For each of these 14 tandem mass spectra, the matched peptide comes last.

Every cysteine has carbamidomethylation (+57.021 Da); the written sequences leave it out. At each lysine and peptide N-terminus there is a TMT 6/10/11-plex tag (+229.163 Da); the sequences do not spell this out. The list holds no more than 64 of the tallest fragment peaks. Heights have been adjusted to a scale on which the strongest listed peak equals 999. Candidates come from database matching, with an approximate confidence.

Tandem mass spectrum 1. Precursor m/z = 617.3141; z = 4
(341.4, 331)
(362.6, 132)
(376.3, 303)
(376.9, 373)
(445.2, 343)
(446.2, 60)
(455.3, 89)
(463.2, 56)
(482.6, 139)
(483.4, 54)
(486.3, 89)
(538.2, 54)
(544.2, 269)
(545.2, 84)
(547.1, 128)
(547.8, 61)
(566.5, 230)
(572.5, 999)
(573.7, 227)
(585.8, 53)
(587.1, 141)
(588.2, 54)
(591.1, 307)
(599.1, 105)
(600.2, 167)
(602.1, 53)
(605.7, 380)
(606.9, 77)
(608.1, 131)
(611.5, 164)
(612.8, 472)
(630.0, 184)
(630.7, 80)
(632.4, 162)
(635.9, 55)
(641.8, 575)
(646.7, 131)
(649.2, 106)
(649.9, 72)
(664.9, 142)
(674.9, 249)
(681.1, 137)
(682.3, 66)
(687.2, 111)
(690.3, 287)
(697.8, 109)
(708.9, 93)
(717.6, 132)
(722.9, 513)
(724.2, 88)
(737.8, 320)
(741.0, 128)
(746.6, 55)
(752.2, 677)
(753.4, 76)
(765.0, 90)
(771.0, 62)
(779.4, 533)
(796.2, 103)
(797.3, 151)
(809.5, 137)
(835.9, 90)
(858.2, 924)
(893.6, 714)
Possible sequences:
1) AQGEHPDEFGFLLDHVQAAR | almost certain
Chemical formula: C107[13C]4H165N30[15N]O33
Precursor mass error: -0.7 ppm
Explained intensity: 56%
Organism: Mus musculus
Peak annotations:
m/z 445.2: y4
m/z 544.2: y5
m/z 681.1: y6
m/z 796.2: y7
m/z 455.3: y8++
m/z 687.2: y12++
m/z 809.5: y14++
m/z 858.2: y15++
m/z 572.5: y15+++
m/z 486.3: b3
m/z 376.9: b5++
m/z 482.6: b7++
m/z 649.2: b10++
m/z 779.4: b12++
m/z 835.9: b13++
m/z 893.6: b14++
m/z 641.8: b15+++
m/z 722.9: b11++ or y19+++
m/z 752.2: b5 or y13++
m/z 612.8: precursor-H2O++++
m/z 446.2: y4 13C
m/z 545.2: y5 13C
m/z 682.3: y6 13C

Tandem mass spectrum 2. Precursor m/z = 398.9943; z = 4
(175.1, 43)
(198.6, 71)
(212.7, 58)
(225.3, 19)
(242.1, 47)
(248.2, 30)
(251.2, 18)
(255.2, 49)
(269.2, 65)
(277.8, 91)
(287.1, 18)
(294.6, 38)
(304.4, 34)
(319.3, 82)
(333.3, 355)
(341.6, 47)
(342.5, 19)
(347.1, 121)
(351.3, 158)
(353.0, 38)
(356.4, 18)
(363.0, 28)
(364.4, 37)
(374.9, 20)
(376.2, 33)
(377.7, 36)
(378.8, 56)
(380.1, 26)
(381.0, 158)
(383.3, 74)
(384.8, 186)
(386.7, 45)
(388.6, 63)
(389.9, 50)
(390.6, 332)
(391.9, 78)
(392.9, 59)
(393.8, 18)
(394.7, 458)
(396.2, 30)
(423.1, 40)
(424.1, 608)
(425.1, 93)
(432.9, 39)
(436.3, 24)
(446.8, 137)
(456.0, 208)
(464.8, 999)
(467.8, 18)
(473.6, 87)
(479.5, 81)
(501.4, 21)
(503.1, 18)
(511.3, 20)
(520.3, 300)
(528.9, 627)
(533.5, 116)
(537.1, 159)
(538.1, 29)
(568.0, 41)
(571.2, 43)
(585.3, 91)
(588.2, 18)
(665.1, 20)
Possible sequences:
1) GHLQQVLSGLRR | almost certain
Chemical formula: C66[13C]4H122N23[15N]O18
Precursor mass error: +0.5 ppm
Explained intensity: 62%
Organism: Mus musculus
Peak annotations:
m/z 175.1: y1
m/z 501.4: y4
m/z 351.3: y6++
m/z 464.8: y8++
m/z 528.9: y9++
m/z 585.3: y10++
m/z 390.6: y10+++
m/z 424.1: b2
m/z 537.1: b3
m/z 333.3: b4++
m/z 446.8: b6++
m/z 456.0: y8-H2O++
m/z 396.2: a2
m/z 394.7: precursor-H2O++++
m/z 425.1: b2 13C
m/z 538.1: b3 13C

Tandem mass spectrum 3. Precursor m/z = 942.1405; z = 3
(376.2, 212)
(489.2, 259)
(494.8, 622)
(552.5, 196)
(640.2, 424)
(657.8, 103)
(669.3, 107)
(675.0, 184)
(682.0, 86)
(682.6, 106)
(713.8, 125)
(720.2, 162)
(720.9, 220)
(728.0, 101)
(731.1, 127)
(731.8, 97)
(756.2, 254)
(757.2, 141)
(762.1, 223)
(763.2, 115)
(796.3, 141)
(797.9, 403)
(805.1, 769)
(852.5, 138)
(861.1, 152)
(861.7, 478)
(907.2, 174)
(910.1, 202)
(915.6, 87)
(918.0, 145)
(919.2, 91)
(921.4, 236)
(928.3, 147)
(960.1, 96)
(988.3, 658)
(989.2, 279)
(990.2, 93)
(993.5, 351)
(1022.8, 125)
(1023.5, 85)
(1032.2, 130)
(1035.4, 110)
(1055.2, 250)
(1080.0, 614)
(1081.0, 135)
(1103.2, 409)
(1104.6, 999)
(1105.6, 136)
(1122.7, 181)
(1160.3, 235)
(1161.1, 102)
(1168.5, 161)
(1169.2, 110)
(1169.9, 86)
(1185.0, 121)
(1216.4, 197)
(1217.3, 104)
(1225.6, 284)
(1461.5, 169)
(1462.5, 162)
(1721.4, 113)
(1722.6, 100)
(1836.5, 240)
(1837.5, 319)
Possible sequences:
1) YSLYGSGNNEFFLDPESGELK | highly likely
Chemical formula: C123[13C]8H192N26[15N]2O41
Precursor mass error: -0.4 ppm
Explained intensity: 47%
Organism: Mus musculus
Peak annotations:
m/z 376.2: y1
m/z 489.2: y2
m/z 675.0: y4
m/z 762.1: y5
m/z 988.3: y7
m/z 494.8: y7++
m/z 1103.2: y8
m/z 682.6: y10++
m/z 756.2: b4
m/z 657.8: b10++
m/z 1461.5: b11
m/z 731.1: b11++
m/z 805.1: b12++
m/z 1721.4: b13
m/z 861.7: b13++
m/z 1836.5: b14
m/z 1032.2: b16++
m/z 1168.5: b19++
m/z 1022.8: b16-H2O++
m/z 1216.4: y9 or y20++
m/z 757.2: b4 13C
m/z 763.2: y5 13C
m/z 989.2: y7 13C
m/z 1462.5: b11 13C
m/z 1722.6: b13 13C
m/z 1837.5: b14 13C

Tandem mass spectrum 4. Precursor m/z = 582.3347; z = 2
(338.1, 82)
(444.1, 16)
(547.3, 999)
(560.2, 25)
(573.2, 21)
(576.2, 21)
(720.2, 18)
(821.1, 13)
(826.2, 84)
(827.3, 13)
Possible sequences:
1) LTPGVEYR | highly likely
Chemical formula: C50[13C]4H87N12[15N]O15
Precursor mass error: -0.1 ppm
Explained intensity: 17%
Organism: Mus musculus
Peak annotations:
m/z 338.1: y2
m/z 444.1: b2
m/z 826.2: b6
m/z 573.2: precursor-H2O++
m/z 827.3: b6 13C

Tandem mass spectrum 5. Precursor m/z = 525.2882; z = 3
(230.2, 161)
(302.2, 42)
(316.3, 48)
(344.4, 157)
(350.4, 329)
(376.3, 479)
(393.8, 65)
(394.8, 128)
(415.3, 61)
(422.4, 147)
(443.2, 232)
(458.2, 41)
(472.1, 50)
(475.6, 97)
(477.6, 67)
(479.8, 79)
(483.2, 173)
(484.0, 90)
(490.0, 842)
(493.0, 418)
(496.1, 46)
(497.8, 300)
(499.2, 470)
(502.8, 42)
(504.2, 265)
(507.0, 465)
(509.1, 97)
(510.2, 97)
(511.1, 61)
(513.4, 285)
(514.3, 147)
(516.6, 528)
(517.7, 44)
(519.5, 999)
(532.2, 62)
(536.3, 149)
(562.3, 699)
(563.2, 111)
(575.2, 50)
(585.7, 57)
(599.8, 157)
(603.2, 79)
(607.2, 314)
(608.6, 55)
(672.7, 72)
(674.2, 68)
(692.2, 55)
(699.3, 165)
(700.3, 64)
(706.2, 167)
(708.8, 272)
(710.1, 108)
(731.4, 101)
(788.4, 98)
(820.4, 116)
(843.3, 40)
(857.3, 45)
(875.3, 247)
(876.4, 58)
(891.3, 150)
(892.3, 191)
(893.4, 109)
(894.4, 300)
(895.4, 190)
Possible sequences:
1) STNAQGSHWK | almost certain
Chemical formula: C63[13C]8H110N18[15N]2O20
Precursor mass error: +0.8 ppm
Explained intensity: 43%
Organism: Mus musculus
Peak annotations:
m/z 376.3: y1
m/z 562.3: y2
m/z 699.3: y3
m/z 350.4: y3++
m/z 393.8: y4++
m/z 843.3: y5
m/z 422.4: y5++
m/z 532.2: b3
m/z 603.2: b4
m/z 731.4: b5
m/z 788.4: b6
m/z 394.8: b6++
m/z 875.3: b7
m/z 507.0: b8++
m/z 599.8: b9++
m/z 497.8: b8-H2O++
m/z 504.2: a3
m/z 519.5: precursor-H2O+++
m/z 563.2: y2 13C
m/z 700.3: y3 13C
m/z 876.4: b7 13C

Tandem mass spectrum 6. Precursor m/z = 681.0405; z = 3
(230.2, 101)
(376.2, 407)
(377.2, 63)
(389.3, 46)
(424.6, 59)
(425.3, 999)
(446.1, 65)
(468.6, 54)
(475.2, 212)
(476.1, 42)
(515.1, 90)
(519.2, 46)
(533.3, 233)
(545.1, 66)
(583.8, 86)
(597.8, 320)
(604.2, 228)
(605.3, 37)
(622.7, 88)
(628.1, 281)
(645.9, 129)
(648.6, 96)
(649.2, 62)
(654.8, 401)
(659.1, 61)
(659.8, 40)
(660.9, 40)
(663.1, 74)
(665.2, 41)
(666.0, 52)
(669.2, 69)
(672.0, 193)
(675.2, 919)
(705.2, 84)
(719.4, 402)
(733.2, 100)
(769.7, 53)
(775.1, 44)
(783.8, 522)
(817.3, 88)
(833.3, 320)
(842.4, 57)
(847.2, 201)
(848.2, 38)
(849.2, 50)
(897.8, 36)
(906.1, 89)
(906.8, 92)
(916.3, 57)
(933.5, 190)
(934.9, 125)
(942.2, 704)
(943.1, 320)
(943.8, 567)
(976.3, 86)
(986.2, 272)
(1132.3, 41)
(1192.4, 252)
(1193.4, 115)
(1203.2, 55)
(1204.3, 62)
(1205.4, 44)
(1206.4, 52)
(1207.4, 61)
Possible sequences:
1) FKDSEENEEVK | almost certain
Chemical formula: C81[13C]12H148N17[15N]3O30
Precursor mass error: +0.6 ppm
Explained intensity: 56%
Organism: Mus musculus
Peak annotations:
m/z 376.2: y1
m/z 475.2: y2
m/z 604.2: y3
m/z 733.2: y4
m/z 847.2: y5
m/z 976.3: y6
m/z 1192.4: y8
m/z 849.2: b3
m/z 425.3: b3++
m/z 468.6: b4++
m/z 533.3: b5++
m/z 597.8: b6++
m/z 654.8: b7++
m/z 719.4: b8++
m/z 783.8: b9++
m/z 645.9: b7-H2O++ or y9-NH3++
m/z 833.3: b10++ or y10++
m/z 675.2: precursor-H2O+++
m/z 476.1: y2 13C
m/z 605.3: y3 13C
m/z 848.2: y5 13C
m/z 1193.4: y8 13C

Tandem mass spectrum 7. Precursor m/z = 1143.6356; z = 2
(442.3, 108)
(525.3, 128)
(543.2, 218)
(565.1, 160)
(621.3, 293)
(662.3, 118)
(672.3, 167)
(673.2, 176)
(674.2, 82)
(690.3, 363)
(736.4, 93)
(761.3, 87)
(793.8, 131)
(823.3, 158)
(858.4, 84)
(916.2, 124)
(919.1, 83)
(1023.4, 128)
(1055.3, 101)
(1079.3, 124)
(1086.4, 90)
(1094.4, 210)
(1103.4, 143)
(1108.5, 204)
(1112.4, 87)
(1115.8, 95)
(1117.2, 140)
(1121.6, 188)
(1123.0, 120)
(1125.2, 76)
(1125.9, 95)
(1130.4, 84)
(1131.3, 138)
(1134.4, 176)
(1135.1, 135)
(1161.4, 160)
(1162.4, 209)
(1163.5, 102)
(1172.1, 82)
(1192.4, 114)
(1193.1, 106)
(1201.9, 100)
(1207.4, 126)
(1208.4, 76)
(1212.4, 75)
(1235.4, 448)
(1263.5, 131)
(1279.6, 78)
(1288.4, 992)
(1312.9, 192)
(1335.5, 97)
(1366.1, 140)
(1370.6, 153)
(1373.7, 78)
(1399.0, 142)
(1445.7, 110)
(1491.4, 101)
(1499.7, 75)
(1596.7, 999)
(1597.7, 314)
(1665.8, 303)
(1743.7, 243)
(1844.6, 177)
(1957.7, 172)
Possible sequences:
1) VLTFPEYIASLSDSGTK | almost certain
Chemical formula: C99[13C]8H170N20[15N]2O32
Precursor mass error: +0.3 ppm
Explained intensity: 44%
Organism: Mus musculus
Peak annotations:
m/z 621.3: y4
m/z 736.4: y5
m/z 823.3: y6
m/z 1023.4: y8
m/z 1094.4: y9
m/z 1207.4: y10
m/z 1370.6: y11
m/z 1499.7: y12
m/z 1596.7: y13
m/z 1743.7: y14
m/z 442.3: b2
m/z 543.2: b3
m/z 690.3: b4
m/z 1079.3: b7
m/z 1263.5: b9
m/z 1665.8: b13
m/z 525.3: b3-H2O
m/z 672.3: b4-H2O
m/z 1445.7: b11-H2O
m/z 662.3: a4
m/z 1134.4: precursor-H2O++
m/z 1208.4: y10 13C
m/z 1597.7: y13 13C

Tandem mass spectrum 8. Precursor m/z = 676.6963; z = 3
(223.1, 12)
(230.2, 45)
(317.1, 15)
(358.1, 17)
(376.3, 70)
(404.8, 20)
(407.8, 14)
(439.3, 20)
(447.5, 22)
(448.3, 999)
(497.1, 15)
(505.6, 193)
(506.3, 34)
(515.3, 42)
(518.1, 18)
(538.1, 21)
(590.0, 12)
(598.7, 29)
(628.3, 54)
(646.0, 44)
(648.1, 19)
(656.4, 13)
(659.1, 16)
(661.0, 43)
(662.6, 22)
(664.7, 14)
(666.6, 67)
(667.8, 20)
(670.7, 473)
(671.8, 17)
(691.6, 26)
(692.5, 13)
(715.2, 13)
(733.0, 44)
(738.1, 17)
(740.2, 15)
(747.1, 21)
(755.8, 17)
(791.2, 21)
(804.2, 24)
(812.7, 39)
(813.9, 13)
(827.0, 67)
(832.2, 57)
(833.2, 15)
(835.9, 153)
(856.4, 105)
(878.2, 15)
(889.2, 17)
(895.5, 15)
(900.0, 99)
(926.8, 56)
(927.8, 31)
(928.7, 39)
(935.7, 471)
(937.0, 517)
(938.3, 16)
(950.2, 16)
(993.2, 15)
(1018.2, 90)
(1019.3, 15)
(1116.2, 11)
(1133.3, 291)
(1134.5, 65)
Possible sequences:
1) SSNQSVGEDSYLRK | almost certain
Chemical formula: C80[13C]8H144N22[15N]2O30
Precursor mass error: -0.9 ppm
Explained intensity: 53%
Organism: Mus musculus
Peak annotations:
m/z 448.3: y5++
m/z 505.6: y6++
m/z 598.7: y8++
m/z 691.6: y10++
m/z 812.7: y12++
m/z 856.4: y13++
m/z 646.0: b4
m/z 733.0: b5
m/z 832.2: b6
m/z 1018.2: b8
m/z 1133.3: b9
m/z 827.0: b13++
m/z 791.2: y4-NH3
m/z 670.7: precursor-H2O+++
m/z 833.2: b6 13C
m/z 1019.3: b8 13C
m/z 1134.5: b9 13C

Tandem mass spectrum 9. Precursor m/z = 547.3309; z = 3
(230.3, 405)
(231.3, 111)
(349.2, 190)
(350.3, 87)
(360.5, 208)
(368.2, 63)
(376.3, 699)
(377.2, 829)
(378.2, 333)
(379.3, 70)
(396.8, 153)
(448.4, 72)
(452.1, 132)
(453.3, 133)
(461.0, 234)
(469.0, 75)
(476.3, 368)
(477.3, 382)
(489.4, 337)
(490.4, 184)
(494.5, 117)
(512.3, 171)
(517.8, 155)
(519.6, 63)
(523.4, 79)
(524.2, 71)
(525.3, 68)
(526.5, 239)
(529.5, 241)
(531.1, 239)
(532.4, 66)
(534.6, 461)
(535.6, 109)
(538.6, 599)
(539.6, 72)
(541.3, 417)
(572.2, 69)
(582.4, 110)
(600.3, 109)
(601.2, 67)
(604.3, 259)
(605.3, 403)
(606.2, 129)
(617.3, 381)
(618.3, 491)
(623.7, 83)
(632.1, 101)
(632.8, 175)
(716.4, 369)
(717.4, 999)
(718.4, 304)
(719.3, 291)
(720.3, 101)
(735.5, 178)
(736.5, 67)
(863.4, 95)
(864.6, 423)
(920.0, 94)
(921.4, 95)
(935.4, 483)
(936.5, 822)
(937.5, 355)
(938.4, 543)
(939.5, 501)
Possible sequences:
1) IAALHGLEETK | almost certain
Chemical formula: C68[13C]8H128N16[15N]2O21
Precursor mass error: -0.1 ppm
Explained intensity: 12%
Organism: Mus musculus
Peak annotations:
m/z 376.3: y1
m/z 477.3: y2
m/z 396.8: b6++
m/z 517.8: b8++
m/z 582.4: b9++
m/z 632.8: b10++
m/z 453.3: y6++ or b7++
m/z 735.5: y4 or b5

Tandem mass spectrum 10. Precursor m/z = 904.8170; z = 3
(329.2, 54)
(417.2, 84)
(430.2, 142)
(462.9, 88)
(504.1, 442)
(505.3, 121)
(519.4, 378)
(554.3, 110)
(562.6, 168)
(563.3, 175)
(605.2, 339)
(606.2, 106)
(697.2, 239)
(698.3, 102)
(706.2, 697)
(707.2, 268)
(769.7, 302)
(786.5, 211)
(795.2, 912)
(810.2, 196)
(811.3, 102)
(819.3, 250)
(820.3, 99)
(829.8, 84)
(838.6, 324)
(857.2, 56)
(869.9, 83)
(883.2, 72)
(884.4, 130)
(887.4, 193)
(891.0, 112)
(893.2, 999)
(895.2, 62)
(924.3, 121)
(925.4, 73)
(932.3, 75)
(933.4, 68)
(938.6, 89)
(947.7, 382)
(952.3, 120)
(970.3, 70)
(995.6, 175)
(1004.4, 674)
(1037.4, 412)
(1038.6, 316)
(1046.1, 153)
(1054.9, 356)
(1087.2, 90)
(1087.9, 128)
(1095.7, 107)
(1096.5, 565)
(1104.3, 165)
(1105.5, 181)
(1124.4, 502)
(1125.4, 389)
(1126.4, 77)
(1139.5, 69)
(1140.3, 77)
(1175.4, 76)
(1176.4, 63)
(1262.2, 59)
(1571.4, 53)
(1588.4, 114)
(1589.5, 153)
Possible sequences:
1) VTPGILNLSPDNSAGDLLTTSQNR | almost certain
Chemical formula: C112[13C]4H195N32[15N]O41
Precursor mass error: -0.0 ppm
Explained intensity: 71%
Organism: Mus musculus
Peak annotations:
m/z 417.2: y3
m/z 504.1: y4
m/z 605.2: y5
m/z 706.2: y6
m/z 819.3: y7
m/z 932.3: y8
m/z 1104.3: y10
m/z 1175.4: y11
m/z 1588.4: y15
m/z 795.2: y15++
m/z 838.6: y16++
m/z 895.2: y17++
m/z 952.3: y18++
m/z 329.2: b1
m/z 430.2: b2
m/z 697.2: b5
m/z 810.2: b6
m/z 924.3: b7
m/z 1037.4: b8
m/z 519.4: b8++
m/z 1124.4: b9
m/z 562.6: b9++
m/z 769.7: b13++
m/z 891.0: b16++
m/z 947.7: b17++
m/z 1004.4: b18++
m/z 1054.9: b19++
m/z 1105.5: b20++
m/z 938.6: b17-H2O++
m/z 1139.5: b21-H2O++
m/z 505.3: y4 13C
m/z 606.2: y5 13C
m/z 698.3: b5 13C
m/z 707.2: y6 13C
m/z 811.3: b6 13C
m/z 820.3: y7 13C
m/z 925.4: b7 13C
m/z 1038.6: b8 13C
m/z 1125.4: b9 13C
m/z 1176.4: y11 13C

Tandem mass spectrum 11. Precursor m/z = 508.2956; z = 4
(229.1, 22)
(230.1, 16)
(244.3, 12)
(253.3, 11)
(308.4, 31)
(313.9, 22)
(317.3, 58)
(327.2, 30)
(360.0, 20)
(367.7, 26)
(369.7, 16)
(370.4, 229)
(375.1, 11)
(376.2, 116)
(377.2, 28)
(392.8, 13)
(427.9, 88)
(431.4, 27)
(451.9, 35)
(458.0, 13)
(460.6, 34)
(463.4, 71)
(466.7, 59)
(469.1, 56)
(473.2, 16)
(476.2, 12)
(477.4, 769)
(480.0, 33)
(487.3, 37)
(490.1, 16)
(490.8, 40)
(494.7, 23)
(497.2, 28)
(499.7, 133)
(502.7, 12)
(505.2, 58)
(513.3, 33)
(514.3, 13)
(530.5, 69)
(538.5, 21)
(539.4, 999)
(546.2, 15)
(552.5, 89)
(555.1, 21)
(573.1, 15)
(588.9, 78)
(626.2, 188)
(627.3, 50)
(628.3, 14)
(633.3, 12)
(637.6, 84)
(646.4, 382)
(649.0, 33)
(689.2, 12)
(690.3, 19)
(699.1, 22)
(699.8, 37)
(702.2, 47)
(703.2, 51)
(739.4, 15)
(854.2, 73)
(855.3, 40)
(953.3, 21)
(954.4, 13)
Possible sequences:
1) VLALLDVPDMTQEK | almost certain
Chemical formula: C85[13C]8H158N18[15N]2O27S
Precursor mass error: -0.1 ppm
Explained intensity: 68%
Organism: Mus musculus
Peak annotations:
m/z 376.2: y1
m/z 505.2: y2
m/z 539.4: y7++
m/z 588.9: y8++
m/z 646.4: y9++
m/z 513.3: b3
m/z 626.2: b4
m/z 370.4: b5++
m/z 427.9: b6++
m/z 953.3: b7
m/z 477.4: b7++
m/z 487.3: y2-H2O
m/z 637.6: y9-H2O++ or y9-NH3++
m/z 377.2: y1 13C
m/z 514.3: b3 13C
m/z 627.3: b4 13C
m/z 954.4: b7 13C

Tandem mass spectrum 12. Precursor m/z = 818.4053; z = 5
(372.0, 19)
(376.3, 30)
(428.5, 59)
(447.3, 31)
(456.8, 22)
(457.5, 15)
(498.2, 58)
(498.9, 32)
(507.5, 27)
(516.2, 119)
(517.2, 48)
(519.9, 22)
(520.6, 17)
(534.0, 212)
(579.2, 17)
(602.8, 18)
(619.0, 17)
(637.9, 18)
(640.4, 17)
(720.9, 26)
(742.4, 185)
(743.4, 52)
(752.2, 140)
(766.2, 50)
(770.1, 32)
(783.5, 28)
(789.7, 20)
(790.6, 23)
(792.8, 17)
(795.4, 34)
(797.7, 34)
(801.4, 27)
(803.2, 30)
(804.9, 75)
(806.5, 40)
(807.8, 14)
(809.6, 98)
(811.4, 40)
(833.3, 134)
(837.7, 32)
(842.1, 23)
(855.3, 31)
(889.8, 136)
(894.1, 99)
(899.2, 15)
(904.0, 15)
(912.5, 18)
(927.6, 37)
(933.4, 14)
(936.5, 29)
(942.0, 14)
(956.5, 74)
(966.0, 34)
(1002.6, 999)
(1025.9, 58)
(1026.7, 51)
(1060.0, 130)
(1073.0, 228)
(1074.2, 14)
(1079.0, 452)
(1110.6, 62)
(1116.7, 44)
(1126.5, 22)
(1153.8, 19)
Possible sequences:
1) GTGAPELGTAPEEELAALQLGPTHHECEAGPPHDTLR | highly likely
Chemical formula: C172[13C]4H276N49[15N]O60S
Precursor mass error: -0.2 ppm
Explained intensity: 49%
Peak annotations:
m/z 1002.6: y27+++
m/z 1060.0: y29+++
m/z 1079.0: y30+++
m/z 516.2: b4
m/z 742.4: b6
m/z 1073.0: y30-H2O+++ or y30-NH3+++
m/z 517.2: b4 13C
m/z 743.4: b6 13C

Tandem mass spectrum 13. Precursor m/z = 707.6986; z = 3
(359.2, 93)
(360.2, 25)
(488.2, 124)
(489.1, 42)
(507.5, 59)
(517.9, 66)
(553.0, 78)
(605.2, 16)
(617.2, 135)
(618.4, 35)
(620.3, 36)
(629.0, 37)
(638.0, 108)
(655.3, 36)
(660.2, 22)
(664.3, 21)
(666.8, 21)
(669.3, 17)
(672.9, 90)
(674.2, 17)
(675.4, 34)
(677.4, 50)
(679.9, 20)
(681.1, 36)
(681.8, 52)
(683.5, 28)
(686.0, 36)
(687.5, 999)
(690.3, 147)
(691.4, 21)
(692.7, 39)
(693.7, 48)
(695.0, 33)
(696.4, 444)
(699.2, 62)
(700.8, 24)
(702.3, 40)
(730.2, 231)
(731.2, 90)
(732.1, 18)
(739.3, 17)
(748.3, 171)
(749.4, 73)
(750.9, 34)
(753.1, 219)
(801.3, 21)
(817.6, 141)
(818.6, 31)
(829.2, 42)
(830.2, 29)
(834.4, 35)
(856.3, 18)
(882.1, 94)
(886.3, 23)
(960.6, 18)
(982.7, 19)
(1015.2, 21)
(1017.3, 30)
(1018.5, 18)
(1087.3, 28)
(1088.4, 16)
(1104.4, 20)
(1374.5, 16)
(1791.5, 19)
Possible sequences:
1) SFGVQPCVSTVLEEPSR | almost certain
Chemical formula: C89[13C]4H150N23[15N]O30S
Precursor mass error: -1.7 ppm
Explained intensity: 66%
Organism: Mus musculus
Peak annotations:
m/z 359.2: y3
m/z 488.2: y4
m/z 617.2: y5
m/z 730.2: y6
m/z 1017.3: y9
m/z 687.5: y12++
m/z 801.3: y14++
m/z 620.3: b4
m/z 748.3: b5
m/z 696.4: b11++
m/z 753.1: b12++
m/z 817.6: b13++
m/z 882.1: b14++
m/z 638.0: b10-H2O++
m/z 360.2: y3 13C
m/z 489.1: y4 13C
m/z 731.2: y6 13C
m/z 749.4: b5 13C
m/z 1018.5: y9 13C

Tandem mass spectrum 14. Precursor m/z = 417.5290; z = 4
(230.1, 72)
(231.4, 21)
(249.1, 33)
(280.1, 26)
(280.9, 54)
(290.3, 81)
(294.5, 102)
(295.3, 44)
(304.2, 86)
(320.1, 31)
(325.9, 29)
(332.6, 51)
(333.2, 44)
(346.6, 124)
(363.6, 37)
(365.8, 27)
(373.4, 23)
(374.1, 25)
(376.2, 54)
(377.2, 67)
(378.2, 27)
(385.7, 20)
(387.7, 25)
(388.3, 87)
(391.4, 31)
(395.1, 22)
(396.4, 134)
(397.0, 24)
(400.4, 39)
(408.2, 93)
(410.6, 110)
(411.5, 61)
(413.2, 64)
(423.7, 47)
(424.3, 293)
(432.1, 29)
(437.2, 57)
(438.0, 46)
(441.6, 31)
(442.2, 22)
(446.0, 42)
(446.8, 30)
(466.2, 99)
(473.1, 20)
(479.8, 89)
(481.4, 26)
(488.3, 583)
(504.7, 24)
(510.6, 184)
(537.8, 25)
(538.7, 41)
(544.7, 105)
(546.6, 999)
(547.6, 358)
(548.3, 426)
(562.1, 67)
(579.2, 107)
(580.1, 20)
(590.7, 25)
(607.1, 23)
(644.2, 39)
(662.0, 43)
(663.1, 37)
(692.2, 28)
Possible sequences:
1) VHLLQGGKK | highly likely
Chemical formula: C68[13C]12H138N17[15N]3O17
Precursor mass error: +0.4 ppm
Explained intensity: 25%
Organism: Mus musculus
Peak annotations:
m/z 376.2: y1
m/z 424.3: y4++
m/z 488.3: y5++
m/z 544.7: y6++
m/z 466.2: b2
m/z 290.3: b3++
m/z 346.6: b4++
m/z 410.6: b5++

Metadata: Sample: Mus musculus. Proteolysis: trypsin. Fragmented using CID. Fragment masses are of low resolution, good to about 0.5 m/z.